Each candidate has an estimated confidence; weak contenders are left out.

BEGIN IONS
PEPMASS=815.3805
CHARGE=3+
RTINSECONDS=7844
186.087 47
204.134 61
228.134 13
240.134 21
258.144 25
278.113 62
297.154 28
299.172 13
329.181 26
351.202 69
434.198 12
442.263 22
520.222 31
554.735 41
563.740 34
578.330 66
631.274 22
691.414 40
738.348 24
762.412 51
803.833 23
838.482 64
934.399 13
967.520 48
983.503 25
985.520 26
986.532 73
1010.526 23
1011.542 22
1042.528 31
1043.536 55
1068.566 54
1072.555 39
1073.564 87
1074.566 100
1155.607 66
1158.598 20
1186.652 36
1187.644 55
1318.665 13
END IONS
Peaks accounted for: y2 +GK (204.13); y3 +F (351.20); y5 +NL (578.33); y6 +I (691.41); y7 +F (838.48); y8 +E (967.52); y9 +T (1068.57); y10 +S (1155.61); y11 +Y (1318.67); b6 (738.35); b7++ +E (434.20); b9++ +GD (520.22); b10++ +S (563.74); b14++ (803.83); b2-NH3 (240.13); b10-H2O++ (554.74); int. IN (228.13)
Putative IDs:
1) KQEQSHEGDSYSTEFINLFGK - 0.99
Error: -3.9 ppm | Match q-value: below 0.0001 | Protein's organism: Saccharomyces cerevisiae | Stretches of unproven order: K1-H6, G8-D9, N17-L18, G20-K21

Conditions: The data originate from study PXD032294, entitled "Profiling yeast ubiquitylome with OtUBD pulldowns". Sample from Saccharomyces cerevisiae. Proteins were digested with trypsin. Note that the instrument was Q Exactive.